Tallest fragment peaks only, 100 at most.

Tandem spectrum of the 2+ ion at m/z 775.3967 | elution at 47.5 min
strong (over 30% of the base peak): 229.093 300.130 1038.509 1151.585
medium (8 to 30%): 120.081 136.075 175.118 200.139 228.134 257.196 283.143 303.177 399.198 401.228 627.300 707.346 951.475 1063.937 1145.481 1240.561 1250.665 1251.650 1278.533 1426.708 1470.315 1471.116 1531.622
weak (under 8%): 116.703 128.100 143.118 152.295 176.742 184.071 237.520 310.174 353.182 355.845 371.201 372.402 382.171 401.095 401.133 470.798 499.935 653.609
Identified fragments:
310.17 → y2 +YK
627.30 → y5 +TSE
951.48 → y9
1038.51 → y10 +S
1151.59 → y11 +L
1250.67 → y12 +V
229.09 → b2 +[Carbamidomethyl]-GN
300.13 → b3 +A
399.20 → b4 +V
382.17 → b4-17
371.20 → a4
136.08 → immonium Y
Sequence: [Carbamidomethyl]-GNAVLSGGPLTSEYK
Estimated confidence: moderate, 70%
Other possibilities: something unlisted (very weak, 30%)
Measured neutral mass: 1548.779 Da

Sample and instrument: The specimen is from Schistosoma mansoni. The sample: material: esophageal fragment of adult worm; time: adult, 45 days after mouse infection. Cleavage enzyme: trypsin. Spectra were acquired on Q Exactive HF.